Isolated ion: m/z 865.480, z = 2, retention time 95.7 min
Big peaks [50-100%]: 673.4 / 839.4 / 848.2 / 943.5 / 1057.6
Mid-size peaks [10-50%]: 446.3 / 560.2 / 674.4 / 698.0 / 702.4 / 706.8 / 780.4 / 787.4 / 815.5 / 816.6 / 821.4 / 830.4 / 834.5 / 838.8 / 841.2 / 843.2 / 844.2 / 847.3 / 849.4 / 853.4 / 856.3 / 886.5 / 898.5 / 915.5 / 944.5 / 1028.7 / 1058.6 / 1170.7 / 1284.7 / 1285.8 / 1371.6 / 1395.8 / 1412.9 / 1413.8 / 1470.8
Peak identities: {"702.4": "y6", "815.5": "y7 +L", "886.5": "y8 +A", "943.5": "y9 +G", "1057.6": "y10 +N", "1170.7": "y11 +L", "1284.7": "y12 +N", "1412.9": "y13 +Q", "706.8": "y13 2+", "780.4": "y14 2+ +F", "446.3": "b3 +[+57.0215]-IFQ", "560.2": "b4 +N", "673.4": "b5 +L", "787.4": "b6 +N", "915.5": "b8 +GA", "1371.6": "b12", "1470.8": "b13 +V", "1395.8": "y13-NH3", "698.0": "y13-H2O 2+", "898.5": "b8-NH3", "856.3": "precursor-H2O 2+", "674.4": "b5 iso1", "816.6": "y7 iso1", "944.5": "y9 iso1", "1058.6": "y10 iso1", "1285.8": "y12 iso1", "1413.8": "y13 iso1"}
Proposed peptide: [+57.0215]-IFQNLNGALDEVVLK
Confidence in the match: 85%
Other contenders: n/a
Formula: C78H128N20O24; Matched intensity: 68%; Cleavages seen: 11 of 14; Protein match: Multifunctional procollagen lysine hydroxylase and glycosyltransferase LH3 (Plod3, Q5U367); Organism: Rattus norvegicus

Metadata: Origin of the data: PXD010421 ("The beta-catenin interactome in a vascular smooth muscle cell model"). Source organism: Rattus norvegicus. NP-40 lysates immunoprecipitated with anti-beta-catenin or rabbit serum on agarose beads, ammonium hydroxide elution, DTT/iodoacetamide, trypsin digestion; nanoLC C18 60 min gradient, Orbitrap Elite, CID MS/MS in ion trap. Sample details: strain: A10 (ATCC CRL-1476); material: aortic vascular smooth muscle cells; medium: high glucose DMEM with 10% fetal bovine serum; treatment: anti-beta-catenin antibody pull-down; extract: immunoprecipitate eluate. The proteins underwent trypsin digestion. For these measurements the instrument was LTQ Orbitrap Elite and fragmentation was done by CID. Fragment m/z values are accurate only to about 0.5.